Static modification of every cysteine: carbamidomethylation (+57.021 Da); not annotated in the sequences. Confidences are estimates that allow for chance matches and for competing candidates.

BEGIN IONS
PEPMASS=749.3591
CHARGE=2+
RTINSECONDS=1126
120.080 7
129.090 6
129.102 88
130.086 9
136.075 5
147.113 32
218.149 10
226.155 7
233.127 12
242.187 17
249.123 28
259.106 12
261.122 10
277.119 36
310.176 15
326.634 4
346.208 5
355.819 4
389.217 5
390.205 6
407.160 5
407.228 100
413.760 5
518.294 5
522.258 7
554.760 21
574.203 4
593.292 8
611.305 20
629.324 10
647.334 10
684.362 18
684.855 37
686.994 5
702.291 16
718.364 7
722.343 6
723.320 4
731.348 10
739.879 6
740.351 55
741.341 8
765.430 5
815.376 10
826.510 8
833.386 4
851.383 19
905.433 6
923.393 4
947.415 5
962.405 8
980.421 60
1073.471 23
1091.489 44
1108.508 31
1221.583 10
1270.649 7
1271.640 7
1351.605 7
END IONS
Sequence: EFLKEEEADPYK
Match probability: 0.99
Modifications: none; Precursor error: +0.1 ppm; Bond coverage: 10 of 11; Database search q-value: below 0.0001; Species: Homo sapiens
Ions assigned: y1 (147.113) | y2 (310.176) | y3 (407.228) | y4 (522.258) | y5 (593.292) | y6 (722.343) | y7 (851.383) | y8 (980.421) | y9 (1108.508) | y9++ (554.760) | y10 (1221.583) | y10++ (611.305) | b2 (277.119) | b3 (390.205) | b4 (518.294) | b5 (647.334) | b7 (905.433) | b9 (1091.489) | b11 (1351.605) | y1-H2O (129.102) | y1-NH3 (130.086) | y3-H2O (389.217) | y8-H2O (962.405) | b2-H2O (259.106) | b5-H2O (629.324) | b9-H2O (1073.471) | a2 (249.123) | parent-H2O++ (740.351) | PY-CO internal (233.127) | LK internal (242.187) | PY internal (261.122) | immonium F (120.080) | immonium Y (136.075)

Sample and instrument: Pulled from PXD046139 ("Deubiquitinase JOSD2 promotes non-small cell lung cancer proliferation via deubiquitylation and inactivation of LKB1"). This one is from Homo sapiens. Sample conditions: material: cell lysate affinity pull-down. The proteins had been digested by trypsin. Instrument: Q Exactive Plus (fragmentation by HCD).